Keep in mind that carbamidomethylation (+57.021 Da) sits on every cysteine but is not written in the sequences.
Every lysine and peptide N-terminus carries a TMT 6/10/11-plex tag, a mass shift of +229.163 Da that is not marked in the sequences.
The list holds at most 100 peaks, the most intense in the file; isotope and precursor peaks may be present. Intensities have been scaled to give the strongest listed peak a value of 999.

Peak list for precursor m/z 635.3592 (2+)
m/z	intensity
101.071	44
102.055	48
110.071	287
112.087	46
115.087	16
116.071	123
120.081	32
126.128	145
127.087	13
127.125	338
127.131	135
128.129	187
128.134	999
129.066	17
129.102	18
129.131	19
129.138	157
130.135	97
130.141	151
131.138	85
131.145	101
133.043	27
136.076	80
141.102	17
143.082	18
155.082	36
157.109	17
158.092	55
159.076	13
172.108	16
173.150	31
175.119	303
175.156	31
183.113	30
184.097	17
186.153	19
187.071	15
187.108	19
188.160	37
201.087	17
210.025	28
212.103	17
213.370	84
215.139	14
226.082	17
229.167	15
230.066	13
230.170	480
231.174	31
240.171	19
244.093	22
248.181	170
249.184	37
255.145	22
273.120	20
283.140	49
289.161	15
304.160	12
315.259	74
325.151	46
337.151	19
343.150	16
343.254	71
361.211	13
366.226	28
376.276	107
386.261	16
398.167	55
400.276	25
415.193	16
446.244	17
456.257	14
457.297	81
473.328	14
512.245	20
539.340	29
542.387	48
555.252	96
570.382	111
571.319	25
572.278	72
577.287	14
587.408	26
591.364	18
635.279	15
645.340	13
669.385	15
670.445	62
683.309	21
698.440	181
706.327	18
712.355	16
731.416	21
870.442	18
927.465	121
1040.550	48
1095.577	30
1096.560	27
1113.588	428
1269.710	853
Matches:
  LGGLQPGQDR	99%
Modifications: only the fixed ones
Chemical formula: C51[13C]4H93N16[15N]O17
Theoretical neutral mass: 1268.7040 Da
Intensity explained: 68%
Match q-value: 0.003
Taxon: Homo sapiens
Measured neutral mass: 1268.704 Da
Fragment ions:
| m/z | ion |
|---|---|
| 101.07 | imm Q |
| 112.09 | imm R-NH3 |
| 126.13 | tag reporter |
| 127.13 | tag reporter |
| 127.13 | tag reporter |
| 128.13 | tag reporter |
| 128.13 | tag reporter |
| 129.13 | tag reporter |
| 129.14 | tag reporter |
| 130.14 | tag reporter |
| 130.14 | tag reporter |
| 131.14 | tag reporter |
| 131.15 | tag reporter |
| 157.11 | y(1)-H2O |
| 158.09 | y(1)-NH3 |
| 175.12 | y(1) |
| 230.17 | whole tag |
| 231.17 | whole tag isotope |
| 273.12 | y(2)-NH3 |
| 283.14 | internal QPG |
| 315.26 | a(1) |
| 343.25 | b(1) |
| 398.17 | internal PGQD |
| 400.28 | b(2) |
| 457.30 | b(3) |
| 542.39 | a(4) |
| 555.25 | y(5)-NH3 |
| 570.38 | b(4) |
| 572.28 | y(5) |
| 670.45 | a(5) |
| 683.31 | y(6)-NH3 |
| 698.44 | b(5) |
| 870.44 | y(8) |
| 927.47 | y(9) |
| 1269.71 | prec |

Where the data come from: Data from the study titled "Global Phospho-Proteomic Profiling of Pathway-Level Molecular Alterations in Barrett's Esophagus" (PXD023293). Biological source: Homo sapiens. Experimental condition: material: esophageal biopsy; multiplexed: Barrett's esophagus, paired adjacent normal and non-Barrett's control biopsies. Peptides were produced with trypsin as the protease. The mass spectrometer was Q Exactive HF-X. Peaks come from MaxQuant's processed lists, in which most multiply charged fragments are given as 1+.